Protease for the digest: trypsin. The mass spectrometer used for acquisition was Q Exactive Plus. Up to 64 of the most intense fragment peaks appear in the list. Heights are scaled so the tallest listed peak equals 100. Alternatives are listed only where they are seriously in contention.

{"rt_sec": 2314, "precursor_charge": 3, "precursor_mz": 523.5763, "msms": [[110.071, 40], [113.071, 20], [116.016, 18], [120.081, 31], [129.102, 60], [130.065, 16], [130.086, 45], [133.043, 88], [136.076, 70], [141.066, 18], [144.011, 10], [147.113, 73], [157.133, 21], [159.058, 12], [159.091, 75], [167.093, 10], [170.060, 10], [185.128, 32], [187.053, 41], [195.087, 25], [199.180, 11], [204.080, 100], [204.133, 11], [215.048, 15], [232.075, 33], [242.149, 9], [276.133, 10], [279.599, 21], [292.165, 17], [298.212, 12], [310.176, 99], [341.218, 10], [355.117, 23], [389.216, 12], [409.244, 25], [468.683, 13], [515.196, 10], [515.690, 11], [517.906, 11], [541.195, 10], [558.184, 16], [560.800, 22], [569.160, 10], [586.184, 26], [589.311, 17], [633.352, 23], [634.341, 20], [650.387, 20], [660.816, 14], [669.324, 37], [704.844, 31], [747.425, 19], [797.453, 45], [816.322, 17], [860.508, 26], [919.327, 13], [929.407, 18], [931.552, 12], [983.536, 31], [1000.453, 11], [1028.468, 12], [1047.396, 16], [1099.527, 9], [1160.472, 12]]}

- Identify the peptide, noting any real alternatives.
  C[Carbamidomethyl]AC[Carbamidomethyl]GHWFQLVYK (99%)

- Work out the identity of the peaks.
  110.071 Imm-H; 120.081 Imm-F; 129.102 y(1)-H2O; 130.086 y(1)-NH3; 133.043 a(1); 136.076 Imm-Y; 147.113 y(1); 159.091 Imm-W; 167.093 internal GH-CO; 195.087 internal GH; 204.080 a(2); 232.075 b(2); 242.149 internal QL; 276.133 internal FQ; 292.165 y(2)-H2O; 310.176 y(2); 341.218 internal QLV; 355.117 internal C[Carbamidomethyl]GH; 389.216 internal FQL; 409.244 y(3); 515.196 b(8)-H2O++; 515.690 b(8)-NH3++; 541.195 internal C[Carbamidomethyl]GHW; 560.800 y(8)++; 586.184 b(5); 589.311 y(9)++; 650.387 y(5); 660.816 y(10)-NH3++; 669.324 y(10)++; 704.844 y(11)++; 797.453 y(6); 919.327 b(7); 983.536 y(7); 1047.396 b(8); 1160.472 b(9)

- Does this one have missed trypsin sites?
  The peptide contains none.

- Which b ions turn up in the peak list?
  b2, b5, b7, b8 and b9.